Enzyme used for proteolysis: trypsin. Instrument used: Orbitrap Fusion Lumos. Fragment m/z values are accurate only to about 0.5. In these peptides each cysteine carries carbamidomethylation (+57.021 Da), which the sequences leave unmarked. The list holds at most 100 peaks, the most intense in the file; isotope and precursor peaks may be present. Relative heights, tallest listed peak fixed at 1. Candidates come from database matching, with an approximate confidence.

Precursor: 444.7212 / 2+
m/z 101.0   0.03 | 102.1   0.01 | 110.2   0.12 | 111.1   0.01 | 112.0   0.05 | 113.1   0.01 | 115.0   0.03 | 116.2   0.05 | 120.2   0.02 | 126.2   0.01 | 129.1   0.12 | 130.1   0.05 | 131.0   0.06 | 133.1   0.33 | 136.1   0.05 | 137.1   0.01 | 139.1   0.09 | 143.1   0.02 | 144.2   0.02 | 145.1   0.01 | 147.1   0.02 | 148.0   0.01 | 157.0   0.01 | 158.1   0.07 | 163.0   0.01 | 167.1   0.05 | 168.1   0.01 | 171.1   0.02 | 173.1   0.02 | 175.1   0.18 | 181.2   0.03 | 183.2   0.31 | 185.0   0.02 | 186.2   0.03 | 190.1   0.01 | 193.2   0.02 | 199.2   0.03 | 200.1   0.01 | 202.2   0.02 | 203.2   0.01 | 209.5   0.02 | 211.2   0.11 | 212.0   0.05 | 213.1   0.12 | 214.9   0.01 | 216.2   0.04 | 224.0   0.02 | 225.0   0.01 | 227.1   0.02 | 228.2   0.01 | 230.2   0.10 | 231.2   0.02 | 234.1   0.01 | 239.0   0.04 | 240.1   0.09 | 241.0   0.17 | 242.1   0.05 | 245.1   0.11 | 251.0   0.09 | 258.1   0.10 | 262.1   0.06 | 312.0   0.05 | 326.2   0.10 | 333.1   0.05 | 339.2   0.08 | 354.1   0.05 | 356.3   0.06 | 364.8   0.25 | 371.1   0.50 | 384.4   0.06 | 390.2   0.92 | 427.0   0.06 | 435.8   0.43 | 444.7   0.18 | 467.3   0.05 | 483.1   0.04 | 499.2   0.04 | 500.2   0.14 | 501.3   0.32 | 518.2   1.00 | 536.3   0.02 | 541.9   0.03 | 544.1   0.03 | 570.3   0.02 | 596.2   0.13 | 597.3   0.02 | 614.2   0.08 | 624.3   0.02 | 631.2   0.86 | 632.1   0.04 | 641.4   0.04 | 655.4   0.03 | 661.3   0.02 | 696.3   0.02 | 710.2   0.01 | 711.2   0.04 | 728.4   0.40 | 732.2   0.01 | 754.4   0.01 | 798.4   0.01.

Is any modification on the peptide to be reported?
None.

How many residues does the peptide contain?
A total of 8 residues.

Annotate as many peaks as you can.
175.1 y1, 262.1 y2, 333.1 y3, 390.2 y4, 518.2 y5, 631.2 y6, 728.4 y7, 364.8 y7^2, 258.1 b2, 371.1 b3, 499.2 b4, 158.1 y1-NH3, 245.1 y2-NH3, 500.2 y5-H2O, 501.3 y5-NH3, 240.1 b2-H2O, 241.0 b2-NH3, 133.1 a1, 230.2 a2, 435.8 precursor-H2O^2, 632.1 y6 isotope

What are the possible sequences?
CPLQGASR (firm)

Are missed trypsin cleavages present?
None were missed.

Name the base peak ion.
m/z 518.2, ion y5, the last 5 residues (QGASR), charge 1+.

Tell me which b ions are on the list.
b2, b3 and b4.

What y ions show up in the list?
y1, y2, y3, y4, y5, y6 and y7.